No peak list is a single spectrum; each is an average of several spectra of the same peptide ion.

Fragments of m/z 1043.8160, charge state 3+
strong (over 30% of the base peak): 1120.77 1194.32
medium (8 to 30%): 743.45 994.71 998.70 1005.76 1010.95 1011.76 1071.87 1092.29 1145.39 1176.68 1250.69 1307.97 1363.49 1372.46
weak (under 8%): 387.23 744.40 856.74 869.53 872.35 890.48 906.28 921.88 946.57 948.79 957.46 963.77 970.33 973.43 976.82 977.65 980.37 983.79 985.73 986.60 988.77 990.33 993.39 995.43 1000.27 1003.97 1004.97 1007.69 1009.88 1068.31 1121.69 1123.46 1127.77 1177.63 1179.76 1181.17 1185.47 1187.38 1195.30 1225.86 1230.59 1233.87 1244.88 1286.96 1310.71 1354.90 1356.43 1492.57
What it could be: {"[Acetyl]-MNVENIFGNEEVNVEEIEKLSNS[Phospho]EIK": "moderate, 65%", "[Acetyl]-MNVENIFGNEEVNVEEIEKLS[Phospho]NSEIK": "very low, 35%"}
Explained peaks, taking the likeliest candidate:
- y8, 998.70
- y18(2+), 1092.29
- y19(2+), 1120.77
- y20(2+), 1194.32
- y21(2+), 1250.69
- y22(2+), 1307.97
- y23(2+), 1372.46
- b3, 387.23
- b6, 743.45
- b7, 890.48
- b21(2+), 1230.59
- y19-H3PO4(2+), 1071.87
- y20-H3PO4(2+), 1145.39
- y23-H2O(2+) or y23-NH3(2+), 1363.49
- b6 iso1, 744.40

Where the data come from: Biological source: Plasmodium falciparum. Fragmentation: CID. The fragment scans are low resolution (about ±0.5 m/z).